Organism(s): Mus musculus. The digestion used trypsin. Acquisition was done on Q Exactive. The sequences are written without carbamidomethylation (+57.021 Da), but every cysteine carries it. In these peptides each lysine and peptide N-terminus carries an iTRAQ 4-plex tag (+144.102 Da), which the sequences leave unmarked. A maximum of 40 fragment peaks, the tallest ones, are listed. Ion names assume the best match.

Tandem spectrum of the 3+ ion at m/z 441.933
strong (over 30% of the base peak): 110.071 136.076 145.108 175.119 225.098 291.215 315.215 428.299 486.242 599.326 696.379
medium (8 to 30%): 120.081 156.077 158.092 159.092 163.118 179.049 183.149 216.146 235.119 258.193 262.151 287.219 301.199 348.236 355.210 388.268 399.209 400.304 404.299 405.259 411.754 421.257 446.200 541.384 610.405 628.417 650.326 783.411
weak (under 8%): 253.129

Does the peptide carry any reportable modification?
Modifications to report: none.

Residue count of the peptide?
11 amino acid residues.

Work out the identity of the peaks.
y1+ 175.12
y2+ 262.15
y3+ 399.21
y4+ 486.24
y5+ 599.33
y6+ 696.38
y7+ 783.41
b1+ 216.15
b2+ 315.22
b3+ 428.30
b4+ 541.38
b5+ 628.42
y1-NH3+ 158.09
b5-H2O+ 610.41
a2+ 287.22
a3+ 400.30
SH internal 225.10
immonium H 110.07
whole tag 145.11

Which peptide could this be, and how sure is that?
AVLLSPLSHSR
Assignment confidence: 99%
Could also be: none in contention

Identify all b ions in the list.
b1, b2, b3, b4 and b5.

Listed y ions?
y1, y2, y3, y4, y5, y6 and y7.

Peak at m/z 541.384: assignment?
The signal at m/z 541.384 is annotated b4+: the first 4 residues (AVLL), charge 1+.